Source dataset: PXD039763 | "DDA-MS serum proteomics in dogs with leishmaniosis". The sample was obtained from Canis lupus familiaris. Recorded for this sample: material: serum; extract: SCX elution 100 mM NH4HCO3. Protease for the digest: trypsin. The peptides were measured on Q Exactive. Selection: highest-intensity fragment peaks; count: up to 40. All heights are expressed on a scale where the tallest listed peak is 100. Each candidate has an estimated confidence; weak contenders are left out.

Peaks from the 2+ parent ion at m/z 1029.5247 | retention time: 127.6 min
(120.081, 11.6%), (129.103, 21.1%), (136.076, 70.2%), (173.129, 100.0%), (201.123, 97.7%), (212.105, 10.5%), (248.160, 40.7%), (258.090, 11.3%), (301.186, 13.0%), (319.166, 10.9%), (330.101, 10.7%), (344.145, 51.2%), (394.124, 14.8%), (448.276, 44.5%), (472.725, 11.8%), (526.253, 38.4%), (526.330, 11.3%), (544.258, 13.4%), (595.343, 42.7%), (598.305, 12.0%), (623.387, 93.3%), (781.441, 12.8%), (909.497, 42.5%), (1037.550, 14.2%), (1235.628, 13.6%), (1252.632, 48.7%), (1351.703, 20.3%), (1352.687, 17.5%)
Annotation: 248.160 is y2+, 448.276 is y4+, 595.343 is y5+, 781.441 is y7+, 909.497 is y9+, 1037.550 is y10+, 1252.632 is y12+, 1351.703 is y13+, 201.123 is b2+, 544.258 is b5+, 129.103 is y1-H2O+, 1235.628 is y12-NH3+, 526.253 is b5-H2O+, 173.129 is a2+, 344.145 is int LDD, 394.124 is int DDY, 120.081 is F immonium, 136.076 is Y immonium
Proposed peptide: SLLDDYVNTQGASVFSLTK
Match confidence: secure
Modifications: none
Formula: C91H144N22O32
Calculated monoisotopic mass: 2057.0317 Da
Precursor error: +1.5 ppm
Share of listed intensity explained: 78%
Backbone bonds with an ion: 10 of 18
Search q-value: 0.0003
Precursor neutral mass: 2057.035 Da